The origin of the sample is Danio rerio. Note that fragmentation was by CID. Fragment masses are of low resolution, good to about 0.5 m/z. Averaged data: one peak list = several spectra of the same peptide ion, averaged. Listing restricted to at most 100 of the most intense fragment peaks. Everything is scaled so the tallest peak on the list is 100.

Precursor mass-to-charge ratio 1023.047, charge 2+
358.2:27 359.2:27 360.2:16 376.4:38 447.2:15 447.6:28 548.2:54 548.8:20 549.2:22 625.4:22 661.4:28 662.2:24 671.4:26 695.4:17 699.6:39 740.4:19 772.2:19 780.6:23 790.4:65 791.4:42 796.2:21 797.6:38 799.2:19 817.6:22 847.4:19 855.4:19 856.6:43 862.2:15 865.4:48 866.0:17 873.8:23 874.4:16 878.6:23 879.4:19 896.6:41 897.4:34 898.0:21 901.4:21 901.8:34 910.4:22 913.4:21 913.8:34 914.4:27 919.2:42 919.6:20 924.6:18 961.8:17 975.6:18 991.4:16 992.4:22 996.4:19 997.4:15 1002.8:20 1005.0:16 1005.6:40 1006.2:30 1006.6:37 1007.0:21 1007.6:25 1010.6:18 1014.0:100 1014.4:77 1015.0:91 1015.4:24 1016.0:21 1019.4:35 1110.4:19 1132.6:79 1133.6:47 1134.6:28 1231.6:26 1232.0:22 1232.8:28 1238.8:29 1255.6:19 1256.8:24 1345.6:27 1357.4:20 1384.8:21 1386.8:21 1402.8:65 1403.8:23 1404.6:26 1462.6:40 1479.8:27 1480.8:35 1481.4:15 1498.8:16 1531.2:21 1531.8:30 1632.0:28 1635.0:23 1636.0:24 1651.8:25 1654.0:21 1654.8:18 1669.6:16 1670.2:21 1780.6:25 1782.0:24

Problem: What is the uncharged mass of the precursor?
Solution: The neutral mass is 2044.079 Da, from (m/z − 1.00728) × 2.

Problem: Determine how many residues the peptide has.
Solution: 19 amino acid residues.

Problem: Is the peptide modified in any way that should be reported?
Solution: None to report.

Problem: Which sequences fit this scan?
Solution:
* VTVNTQGNVLTQEITAQTK	0.99

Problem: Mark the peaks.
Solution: {"precursor-H2O++": 1014.0, "y10": 1132.6, "y7": 790.4, "y13": 1402.8, "y5": 548.2, "y10 13C": 1133.6, "y7 13C": 791.4, "y3": 376.4, "y9": 1019.4, "y15": 1632.0, "y6": 661.4, "y3-H2O": 358.2, "y12": 1345.6, "b14-H2O": 1479.8, "y11": 1231.6, "b16-H2O": 1651.8, "y13 13C": 1403.8, "b6-H2O": 625.4, "y8-NH3": 901.4, "b13 or y13-H2O": 1384.8, "b9": 913.4, "b12": 1255.6, "y4": 447.2}

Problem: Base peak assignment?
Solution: m/z 1014.0: precursor-H2O++, the whole peptide after loss of water.